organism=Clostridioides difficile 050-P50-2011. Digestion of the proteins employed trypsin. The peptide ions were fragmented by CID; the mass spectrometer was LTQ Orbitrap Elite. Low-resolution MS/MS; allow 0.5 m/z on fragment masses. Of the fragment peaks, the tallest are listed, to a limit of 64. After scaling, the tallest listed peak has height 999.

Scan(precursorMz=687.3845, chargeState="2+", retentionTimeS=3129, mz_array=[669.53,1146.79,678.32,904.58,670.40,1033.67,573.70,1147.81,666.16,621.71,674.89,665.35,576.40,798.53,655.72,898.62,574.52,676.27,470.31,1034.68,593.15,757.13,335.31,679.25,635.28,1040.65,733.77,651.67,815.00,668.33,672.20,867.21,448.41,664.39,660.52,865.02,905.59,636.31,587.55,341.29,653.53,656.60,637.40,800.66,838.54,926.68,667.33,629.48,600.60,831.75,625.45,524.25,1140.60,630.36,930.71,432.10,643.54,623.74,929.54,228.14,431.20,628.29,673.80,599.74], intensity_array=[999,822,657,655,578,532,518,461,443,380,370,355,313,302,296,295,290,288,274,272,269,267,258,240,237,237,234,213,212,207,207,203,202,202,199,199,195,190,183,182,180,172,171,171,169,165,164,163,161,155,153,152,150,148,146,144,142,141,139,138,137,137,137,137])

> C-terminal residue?
Lysine [K].

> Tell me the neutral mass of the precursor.
1372.754 Da. Working: subtract the proton mass 1.00728 from the m/z, then multiply by 2.

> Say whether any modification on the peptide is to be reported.
None to report.

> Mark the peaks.
  228.14 b2
  335.31 y3
  341.29 b3
  448.41 y4
  470.31 b4
  573.70 y10++
  576.40 y5
  668.33 b6-NH3
  678.32 parent-H2O++
  798.53 b7
  898.62 a8
  904.58 y8
  905.59 y8 isotope
  926.68 b8
  1033.67 y9
  1034.68 y9 isotope
  1140.60 b10
  1146.79 y10
  1147.81 y10 isotope

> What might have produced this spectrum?
* NILESQIQITSK (near certain, 99%)

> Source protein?
Flagellar motor protein (KRQ00_001588, A0A9P3TWV3), residues 126 to 137 (shared; other genes: 3).

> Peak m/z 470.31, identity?
Ion b4 is the peak at m/z 470.31: the first 4 residues (NILE), charge 1+.

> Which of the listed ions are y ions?
y3, y4, y5, y8, y9 and y10.

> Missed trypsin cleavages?
No missed cleavages.